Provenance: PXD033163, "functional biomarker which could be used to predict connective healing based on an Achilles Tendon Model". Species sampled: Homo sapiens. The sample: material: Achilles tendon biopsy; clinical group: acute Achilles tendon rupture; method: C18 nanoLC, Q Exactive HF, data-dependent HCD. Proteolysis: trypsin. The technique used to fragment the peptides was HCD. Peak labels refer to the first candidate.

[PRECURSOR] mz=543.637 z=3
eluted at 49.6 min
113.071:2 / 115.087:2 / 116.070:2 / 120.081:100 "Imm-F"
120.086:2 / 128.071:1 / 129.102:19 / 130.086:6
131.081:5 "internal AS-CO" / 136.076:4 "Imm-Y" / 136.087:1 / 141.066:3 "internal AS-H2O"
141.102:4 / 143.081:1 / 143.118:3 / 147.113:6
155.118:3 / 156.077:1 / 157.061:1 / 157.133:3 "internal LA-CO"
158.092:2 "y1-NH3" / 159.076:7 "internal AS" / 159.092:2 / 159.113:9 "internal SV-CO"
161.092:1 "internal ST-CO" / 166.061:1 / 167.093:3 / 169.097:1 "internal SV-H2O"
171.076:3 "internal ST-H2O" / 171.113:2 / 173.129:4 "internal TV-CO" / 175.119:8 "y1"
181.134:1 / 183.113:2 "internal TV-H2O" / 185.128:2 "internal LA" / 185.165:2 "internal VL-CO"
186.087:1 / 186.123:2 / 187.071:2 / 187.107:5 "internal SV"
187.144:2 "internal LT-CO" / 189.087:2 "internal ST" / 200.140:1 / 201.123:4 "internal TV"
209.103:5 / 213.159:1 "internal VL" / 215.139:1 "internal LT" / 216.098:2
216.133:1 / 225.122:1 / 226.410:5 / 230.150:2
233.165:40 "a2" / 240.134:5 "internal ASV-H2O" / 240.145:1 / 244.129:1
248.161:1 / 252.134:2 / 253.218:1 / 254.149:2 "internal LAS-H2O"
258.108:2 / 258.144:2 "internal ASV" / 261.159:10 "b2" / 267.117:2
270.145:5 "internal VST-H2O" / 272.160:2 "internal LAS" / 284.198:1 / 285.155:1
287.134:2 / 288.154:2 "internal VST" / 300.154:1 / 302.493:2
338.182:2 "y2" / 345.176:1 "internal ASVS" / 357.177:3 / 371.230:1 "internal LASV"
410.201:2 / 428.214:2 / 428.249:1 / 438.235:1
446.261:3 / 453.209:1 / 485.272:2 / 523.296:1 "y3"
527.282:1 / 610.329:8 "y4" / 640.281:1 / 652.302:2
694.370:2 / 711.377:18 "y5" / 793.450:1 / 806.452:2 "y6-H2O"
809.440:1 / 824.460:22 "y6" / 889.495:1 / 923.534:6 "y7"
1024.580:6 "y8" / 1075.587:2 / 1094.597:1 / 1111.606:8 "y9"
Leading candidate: FLASVSTVLTSK[+57.0215]YR (confidence 90%)
Mods: carbamidomethylation on K12
Share of listed intensity explained: 70%
Bond coverage: 10 of 13
Protein match: Hemoglobin subunit alpha (HBA1, P69905)
Location: 129-142
Species: Homo sapiens